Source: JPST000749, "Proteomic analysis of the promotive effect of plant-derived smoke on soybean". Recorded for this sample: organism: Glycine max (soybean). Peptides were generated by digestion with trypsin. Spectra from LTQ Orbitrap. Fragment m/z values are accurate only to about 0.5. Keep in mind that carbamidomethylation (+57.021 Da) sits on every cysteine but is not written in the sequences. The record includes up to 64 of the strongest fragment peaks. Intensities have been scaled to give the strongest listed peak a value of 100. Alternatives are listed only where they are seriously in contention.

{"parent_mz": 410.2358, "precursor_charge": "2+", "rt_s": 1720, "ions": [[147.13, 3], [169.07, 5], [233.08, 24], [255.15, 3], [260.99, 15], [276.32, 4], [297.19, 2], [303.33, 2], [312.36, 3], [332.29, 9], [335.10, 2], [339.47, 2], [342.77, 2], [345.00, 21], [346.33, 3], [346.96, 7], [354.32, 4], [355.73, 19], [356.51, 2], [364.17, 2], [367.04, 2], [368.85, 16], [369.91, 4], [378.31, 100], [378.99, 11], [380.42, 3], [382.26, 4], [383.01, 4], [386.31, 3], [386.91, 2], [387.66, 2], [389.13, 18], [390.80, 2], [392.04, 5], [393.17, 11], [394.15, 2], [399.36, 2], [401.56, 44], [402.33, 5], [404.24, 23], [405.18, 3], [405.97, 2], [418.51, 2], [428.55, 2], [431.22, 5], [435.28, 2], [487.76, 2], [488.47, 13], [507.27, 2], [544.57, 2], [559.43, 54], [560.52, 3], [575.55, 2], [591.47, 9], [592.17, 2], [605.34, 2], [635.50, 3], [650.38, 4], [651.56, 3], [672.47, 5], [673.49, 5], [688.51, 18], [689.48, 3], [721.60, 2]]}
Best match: M[+15.9949]LAVLEK (99%)
PTMs: oxidation on M1
Error: -0.2 ppm
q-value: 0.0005
Measured neutral mass: 818.457 Da
Peak assignments:
* 147.13 = y1
* 233.08 = a2
* 260.99 = b2
* 276.32 = y2
* 332.29 = b3
* 389.13 = y3
* 401.56 = parent-H2O++
* 431.22 = b4
* 488.47 = y4
* 559.43 = y5
* 560.52 = y5 M+1
* 672.47 = y6
* 673.49 = b6